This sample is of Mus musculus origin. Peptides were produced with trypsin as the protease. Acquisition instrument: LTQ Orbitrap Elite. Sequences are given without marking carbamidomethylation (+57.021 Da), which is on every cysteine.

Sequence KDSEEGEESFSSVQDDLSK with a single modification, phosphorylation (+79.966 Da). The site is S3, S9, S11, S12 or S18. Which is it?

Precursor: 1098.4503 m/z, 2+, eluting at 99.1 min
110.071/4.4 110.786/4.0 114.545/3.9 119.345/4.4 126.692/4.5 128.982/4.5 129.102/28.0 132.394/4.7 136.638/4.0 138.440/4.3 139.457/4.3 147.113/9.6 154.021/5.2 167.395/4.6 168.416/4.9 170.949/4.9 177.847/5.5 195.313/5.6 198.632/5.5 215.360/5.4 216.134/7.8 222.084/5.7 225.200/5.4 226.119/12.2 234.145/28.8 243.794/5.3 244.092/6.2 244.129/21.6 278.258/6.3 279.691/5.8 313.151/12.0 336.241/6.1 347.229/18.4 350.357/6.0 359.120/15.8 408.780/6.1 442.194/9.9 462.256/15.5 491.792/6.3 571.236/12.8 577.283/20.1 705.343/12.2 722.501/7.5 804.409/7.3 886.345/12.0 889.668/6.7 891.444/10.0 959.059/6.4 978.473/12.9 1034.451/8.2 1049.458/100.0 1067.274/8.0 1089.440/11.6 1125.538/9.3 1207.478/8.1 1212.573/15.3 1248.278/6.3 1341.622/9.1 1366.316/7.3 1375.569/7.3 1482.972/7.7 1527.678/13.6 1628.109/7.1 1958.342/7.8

The modification sits at S3, so the peptide is KDS(+79.97)EEGEESFSSVQDDLSK. Agreement with y11 at 1212.573, y12 at 1341.622 and y14 at 1527.678 is found for S3 but not for S9. Localization to S3 is in line with y9 at 978.473, y11 at 1212.573 and y14 at 1527.678; localization to S11 is not. On the basis of y9 at 978.473, y11 at 1212.573 and y14 at 1527.678, the site that fits is S3, not S12.

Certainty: 99%
Marked peaks: 129.102 (y1-H2O), 147.113 (y1), 216.134 (a2), 226.119 (b2-H2O), 234.145 (y2), 244.092 (int. QD), 244.129 (b2), 313.151 (b3-H3PO4), 347.229 (y3), 359.120 (int. QDD), 442.194 (b4-H3PO4), 462.256 (y4), 571.236 (b5-H3PO4), 577.283 (y5), 705.343 (y6), 804.409 (y7), 886.345 (b8-H3PO4), 891.444 (y8), 978.473 (y9), 1049.458 (prec-H3PO4^2+), 1089.440 (prec-H2O^2+), 1125.538 (y10), 1207.478 (b11-H3PO4), 1212.573 (y11), 1341.622 (y12), 1527.678 (y14)